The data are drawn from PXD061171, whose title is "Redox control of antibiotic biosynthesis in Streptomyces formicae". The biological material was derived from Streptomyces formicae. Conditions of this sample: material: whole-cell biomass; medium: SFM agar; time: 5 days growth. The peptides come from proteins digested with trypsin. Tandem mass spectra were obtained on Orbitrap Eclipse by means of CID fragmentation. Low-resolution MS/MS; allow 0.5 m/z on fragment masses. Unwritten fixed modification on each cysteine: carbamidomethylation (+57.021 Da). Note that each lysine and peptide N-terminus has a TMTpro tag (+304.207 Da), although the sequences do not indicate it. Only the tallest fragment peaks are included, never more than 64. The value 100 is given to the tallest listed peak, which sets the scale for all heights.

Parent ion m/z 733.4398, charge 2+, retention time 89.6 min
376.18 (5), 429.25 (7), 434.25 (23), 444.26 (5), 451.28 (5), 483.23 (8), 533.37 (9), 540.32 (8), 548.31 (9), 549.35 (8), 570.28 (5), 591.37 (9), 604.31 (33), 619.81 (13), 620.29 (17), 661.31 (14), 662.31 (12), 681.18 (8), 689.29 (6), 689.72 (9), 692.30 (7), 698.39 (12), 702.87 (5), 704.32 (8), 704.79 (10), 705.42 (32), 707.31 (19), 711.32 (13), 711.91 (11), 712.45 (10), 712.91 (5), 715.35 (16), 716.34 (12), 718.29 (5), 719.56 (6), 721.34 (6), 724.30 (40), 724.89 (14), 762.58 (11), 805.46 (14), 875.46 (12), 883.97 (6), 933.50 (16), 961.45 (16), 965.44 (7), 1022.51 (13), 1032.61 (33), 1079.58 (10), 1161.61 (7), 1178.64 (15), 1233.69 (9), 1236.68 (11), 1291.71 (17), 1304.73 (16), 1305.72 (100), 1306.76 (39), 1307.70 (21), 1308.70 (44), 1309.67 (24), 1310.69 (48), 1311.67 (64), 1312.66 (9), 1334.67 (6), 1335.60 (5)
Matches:
* EVQTLFGVIR (99%)
Formula: C61[13C]7H113N15[15N]2O18 | Monoisotopic mass: 1464.8625 Da | Matched intensity: 24% | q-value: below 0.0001
Assignments: 434.25 b(1) | 444.26 y(4) | 533.37 b(2) | 591.37 y(5) | 661.31 b(3) | 704.32 y(6) | 724.30 precursor-H2O^2 | 805.46 y(7) | 875.46 b(5) | 933.50 y(8) | 1022.51 b(6) | 1032.61 y(9) | 1079.58 b(7) | 1161.61 b(8)-NH3 | 1178.64 b(8) | 1291.71 b(9)